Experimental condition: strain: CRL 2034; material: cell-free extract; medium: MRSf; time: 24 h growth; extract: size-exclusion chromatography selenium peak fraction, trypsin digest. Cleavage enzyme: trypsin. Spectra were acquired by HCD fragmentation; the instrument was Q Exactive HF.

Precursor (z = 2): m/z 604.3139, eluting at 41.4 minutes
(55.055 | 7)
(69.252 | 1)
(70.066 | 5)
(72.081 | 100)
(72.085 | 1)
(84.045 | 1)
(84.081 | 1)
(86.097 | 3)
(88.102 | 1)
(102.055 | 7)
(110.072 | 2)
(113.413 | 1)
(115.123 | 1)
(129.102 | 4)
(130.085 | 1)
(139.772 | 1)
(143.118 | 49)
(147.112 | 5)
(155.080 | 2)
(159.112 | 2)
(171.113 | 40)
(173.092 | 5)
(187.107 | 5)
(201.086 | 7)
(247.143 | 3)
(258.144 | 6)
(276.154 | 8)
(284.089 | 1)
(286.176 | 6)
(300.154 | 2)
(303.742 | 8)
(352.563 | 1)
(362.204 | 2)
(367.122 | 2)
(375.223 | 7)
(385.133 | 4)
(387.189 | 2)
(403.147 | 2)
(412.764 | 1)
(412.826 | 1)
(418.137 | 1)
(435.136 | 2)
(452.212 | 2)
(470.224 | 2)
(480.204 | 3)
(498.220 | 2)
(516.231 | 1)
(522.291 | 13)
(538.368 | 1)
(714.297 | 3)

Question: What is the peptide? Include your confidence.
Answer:
  VAEGDTIFVEK, probability 99%

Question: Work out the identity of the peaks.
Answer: {"V immonium": 72.081, "a2": 143.118, "b2": 171.113, "y4": 522.291, "y2": 276.154, "AE internal": 201.086, "E immonium": 102.055, "y3": 375.223, "y2-H2O": 258.144, "y1": 147.112, "AE-CO internal": 173.092, "y1-H2O": 129.102, "L/I immonium": 86.097, "FV internal": 247.143, "GDTI internal": 387.189, "b3": 300.154, "TIF internal": 362.204, "EGDT internal": 403.147, "E-H2O immonium": 84.045, "y1-NH3": 130.085, "K-NH3 immonium": 84.081}

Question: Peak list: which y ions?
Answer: y1, y2, y3 and y4.